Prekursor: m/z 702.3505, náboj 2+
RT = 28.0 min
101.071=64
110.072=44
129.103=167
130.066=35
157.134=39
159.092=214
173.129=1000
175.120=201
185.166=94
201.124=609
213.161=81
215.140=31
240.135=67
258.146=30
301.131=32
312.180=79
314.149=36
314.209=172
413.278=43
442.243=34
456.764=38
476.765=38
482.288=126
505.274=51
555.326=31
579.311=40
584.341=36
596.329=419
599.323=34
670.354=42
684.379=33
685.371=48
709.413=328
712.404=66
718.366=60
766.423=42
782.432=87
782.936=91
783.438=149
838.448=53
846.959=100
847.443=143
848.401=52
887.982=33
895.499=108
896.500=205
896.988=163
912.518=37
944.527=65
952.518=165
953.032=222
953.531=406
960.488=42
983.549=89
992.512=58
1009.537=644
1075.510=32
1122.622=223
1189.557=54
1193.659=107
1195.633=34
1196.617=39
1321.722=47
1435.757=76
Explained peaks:
159.092  immonium W
175.120  y1
215.140  b2
718.366  y5
960.488  y7
1075.510  y8
1189.557  y9
Best hit: LTNDLEEEVWR - 90%
Modifications: none | Molecular formula: C61H94N16O22 | Monoisotopic mass: 1402.6729 Da | Mass error: +9.7 ppm | Share of listed intensity explained: 8% | Bonds covered: 5 of 10 | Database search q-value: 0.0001 | Protein match: Methylmalonyl-CoA mutase (DEACI_2477, A0A8S0W3L3) | Protein positions: 409-419 | Species: Acididesulfobacillus acetoxydans | Observed mass: 1402.686 Da
Likely also present: TVLVEKNQALGGWLNGLHR (3+, m/z 702.40): b2 201.124, y2 312.180, b3 314.209, b4 413.278, y4 482.288, y5 596.329, y6 709.413, y7 895.499, b8 912.518, y8 952.518, y9 1009.537, y10 1122.622, y11 1193.659, y12 1321.722, y13 1435.757

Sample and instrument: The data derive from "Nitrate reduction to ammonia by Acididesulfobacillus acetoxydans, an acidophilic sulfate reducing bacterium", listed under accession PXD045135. The sample comes from Acididesulfobacillus acetoxydans. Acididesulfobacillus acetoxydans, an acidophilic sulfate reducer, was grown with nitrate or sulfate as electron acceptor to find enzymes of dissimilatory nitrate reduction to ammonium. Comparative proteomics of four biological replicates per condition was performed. Experimental condition: strain: DSM 29876; material: cells; medium: anoxic basal medium with glycerol and yeast extract; time: mid-exponential phase; treatment: nitrate as electron acceptor (20 mM nitrate). Enzymatic digestion was performed using trypsin. Run on Orbitrap Exploris 480, fragmented with HCD.